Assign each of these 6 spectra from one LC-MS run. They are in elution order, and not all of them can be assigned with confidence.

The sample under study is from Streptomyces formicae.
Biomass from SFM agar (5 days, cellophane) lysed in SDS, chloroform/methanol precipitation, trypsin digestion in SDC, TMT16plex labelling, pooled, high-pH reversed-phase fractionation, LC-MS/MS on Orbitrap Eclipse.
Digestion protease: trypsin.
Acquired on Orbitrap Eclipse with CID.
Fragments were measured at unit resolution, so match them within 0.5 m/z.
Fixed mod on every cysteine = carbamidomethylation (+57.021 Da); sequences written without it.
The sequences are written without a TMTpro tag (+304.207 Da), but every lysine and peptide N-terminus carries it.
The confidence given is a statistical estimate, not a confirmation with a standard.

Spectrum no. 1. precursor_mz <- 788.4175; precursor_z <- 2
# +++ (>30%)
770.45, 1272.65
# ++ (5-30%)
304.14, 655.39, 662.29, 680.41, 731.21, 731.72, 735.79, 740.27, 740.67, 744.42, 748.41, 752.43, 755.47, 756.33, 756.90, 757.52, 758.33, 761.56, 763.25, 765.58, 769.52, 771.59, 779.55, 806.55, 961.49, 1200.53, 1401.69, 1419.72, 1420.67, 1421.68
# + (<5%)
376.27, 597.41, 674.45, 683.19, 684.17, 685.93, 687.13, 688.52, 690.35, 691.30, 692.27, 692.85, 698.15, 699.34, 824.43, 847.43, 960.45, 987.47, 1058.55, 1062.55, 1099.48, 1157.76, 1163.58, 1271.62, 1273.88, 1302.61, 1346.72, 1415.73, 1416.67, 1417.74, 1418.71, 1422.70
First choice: ATGQEPVAVDER [90%]
Share of listed intensity explained: 18%
Measured neutral mass: 1574.820 Da
What each peak is: b10 1272.65, y2 304.14, y11 1200.53, prec-H2O++ 779.55, b4 662.29, b11 1401.69, y6 688.52, b9 1157.76, b8 1058.55, b1 376.27, b7 987.47, y10 1099.48

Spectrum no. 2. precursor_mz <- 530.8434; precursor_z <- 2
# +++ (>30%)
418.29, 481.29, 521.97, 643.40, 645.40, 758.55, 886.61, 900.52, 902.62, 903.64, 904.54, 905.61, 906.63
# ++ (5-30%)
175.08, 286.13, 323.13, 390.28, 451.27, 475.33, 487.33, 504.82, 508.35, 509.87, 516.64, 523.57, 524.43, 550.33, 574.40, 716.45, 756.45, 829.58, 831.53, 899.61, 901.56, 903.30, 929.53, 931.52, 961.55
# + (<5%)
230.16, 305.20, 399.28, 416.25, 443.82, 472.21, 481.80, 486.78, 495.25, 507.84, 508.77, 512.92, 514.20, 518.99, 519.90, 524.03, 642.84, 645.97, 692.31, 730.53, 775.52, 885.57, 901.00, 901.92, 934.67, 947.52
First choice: LGVAIQR [99%]
Share of listed intensity explained: 32%
Measured neutral mass: 1059.672 Da
What each peak is: b6 886.61, y6 643.40, b5 758.55, b4 645.40, prec-H2O++ 521.97, b1 418.29, b3 574.40, y4 487.33, y1 175.08, a1 390.28, y2-NH3 286.13, b2 475.33, a5 730.53, y3-NH3 399.28, y3 416.25

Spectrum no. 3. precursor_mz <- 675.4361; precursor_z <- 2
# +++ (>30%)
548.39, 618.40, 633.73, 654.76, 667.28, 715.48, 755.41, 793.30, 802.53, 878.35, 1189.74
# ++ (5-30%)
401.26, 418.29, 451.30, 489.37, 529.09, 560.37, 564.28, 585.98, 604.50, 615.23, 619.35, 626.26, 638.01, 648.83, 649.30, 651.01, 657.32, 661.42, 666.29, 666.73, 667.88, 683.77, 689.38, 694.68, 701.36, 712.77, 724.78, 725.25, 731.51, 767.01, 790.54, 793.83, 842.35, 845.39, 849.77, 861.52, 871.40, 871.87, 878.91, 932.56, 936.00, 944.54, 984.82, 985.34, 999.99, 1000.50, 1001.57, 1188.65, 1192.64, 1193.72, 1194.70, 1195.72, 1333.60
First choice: ALALEPK [75%]; ALAELPK [5%]
Measured neutral mass: 1348.858 Da
What each peak is (best match): y2 548.39, b5 802.53, prec-NH3++ 667.28, b2 489.37, y5 861.52, prec-H2O++ 666.73, y1 451.30, b3 560.37, y4 790.54

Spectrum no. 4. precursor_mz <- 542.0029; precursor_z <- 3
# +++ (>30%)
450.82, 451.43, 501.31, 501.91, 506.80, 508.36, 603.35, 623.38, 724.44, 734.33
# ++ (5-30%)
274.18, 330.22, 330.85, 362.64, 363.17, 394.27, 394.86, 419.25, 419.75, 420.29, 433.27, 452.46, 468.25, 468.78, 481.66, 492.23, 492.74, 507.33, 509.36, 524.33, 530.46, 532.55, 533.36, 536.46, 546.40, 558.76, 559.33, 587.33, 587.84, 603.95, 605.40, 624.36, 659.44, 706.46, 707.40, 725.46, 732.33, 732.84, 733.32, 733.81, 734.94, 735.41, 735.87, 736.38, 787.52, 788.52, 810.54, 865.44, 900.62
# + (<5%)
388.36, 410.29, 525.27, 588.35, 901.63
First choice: GLALQITDGK [99%]
Share of listed intensity explained: 47%
Measured neutral mass: 1622.987 Da
What each peak is: y1 451.43, b6++ 450.82, y2 508.36, b7++ 501.31, y3 623.38, y4 724.44, b5 787.52, b5++ 394.27, y2 isotope 509.36, y4 isotope 725.46, y3 isotope 624.36, y5++ 419.25, y4-H2O 706.46, b9++ 587.84, b4 659.44, y3-H2O 605.40, b3 546.40, y1 isotope 452.46, b6 900.62, b8++ 558.76, y5-H2O++ 410.29

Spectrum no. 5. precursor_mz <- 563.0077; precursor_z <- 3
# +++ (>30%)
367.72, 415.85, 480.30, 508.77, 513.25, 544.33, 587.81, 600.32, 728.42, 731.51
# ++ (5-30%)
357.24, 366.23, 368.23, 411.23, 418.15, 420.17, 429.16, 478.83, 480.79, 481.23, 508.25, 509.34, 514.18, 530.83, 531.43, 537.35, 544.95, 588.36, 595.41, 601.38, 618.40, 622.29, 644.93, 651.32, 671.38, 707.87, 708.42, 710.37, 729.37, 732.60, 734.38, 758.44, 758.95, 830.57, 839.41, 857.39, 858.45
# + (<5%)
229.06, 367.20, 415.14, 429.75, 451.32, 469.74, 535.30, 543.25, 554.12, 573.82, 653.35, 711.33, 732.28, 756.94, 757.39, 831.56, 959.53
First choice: LISLVEGASPQLR [99%]
Share of listed intensity explained: 69%
Measured neutral mass: 1686.001 Da
What each peak is: b5++ 415.85, b8++ 544.33, b7++ 508.77, y4 513.25, b6++ 480.30, y5 600.32, y7 728.42, b9++ 587.81, b4 731.51, y8 857.39, b5 830.57, y7 isotope 729.37, y6 671.38, y7-H2O 710.37, y8++ 429.16, y4 isotope 514.18, b2 531.43, b1 418.15, y5 isotope 601.38, y9++ 478.83, y8-H2O 839.41, y8-H2O++ 420.17, b3 618.40, y8 isotope 858.45, b5 isotope 831.56, b12++ 756.94, y6-H2O 653.35, y9-H2O++ 469.74, b6 959.53

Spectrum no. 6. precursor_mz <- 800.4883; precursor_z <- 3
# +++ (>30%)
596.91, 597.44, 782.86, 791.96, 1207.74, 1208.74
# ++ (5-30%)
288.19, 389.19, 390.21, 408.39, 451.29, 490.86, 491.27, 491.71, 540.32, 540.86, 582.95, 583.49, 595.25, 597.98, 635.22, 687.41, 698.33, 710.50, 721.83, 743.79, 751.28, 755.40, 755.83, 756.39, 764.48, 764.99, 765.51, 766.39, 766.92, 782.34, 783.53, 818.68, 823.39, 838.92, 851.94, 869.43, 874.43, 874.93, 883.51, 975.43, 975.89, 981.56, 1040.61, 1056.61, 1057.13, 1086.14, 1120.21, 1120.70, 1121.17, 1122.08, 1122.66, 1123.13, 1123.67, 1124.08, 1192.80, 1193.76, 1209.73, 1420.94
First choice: KAGDVIPEILGPVVDLR [99%]
Share of listed intensity explained: 32%
Measured neutral mass: 2398.443 Da
What each peak is: b6++ 596.91, y11 1207.74, b4++ 490.86, b5++ 540.32, b6 1192.80, b15++ 1057.13, b6 isotope 1193.76, b9++ 766.92, y7 755.40, y2 288.19, y5-H2O 583.49, y9 981.56, y6 698.33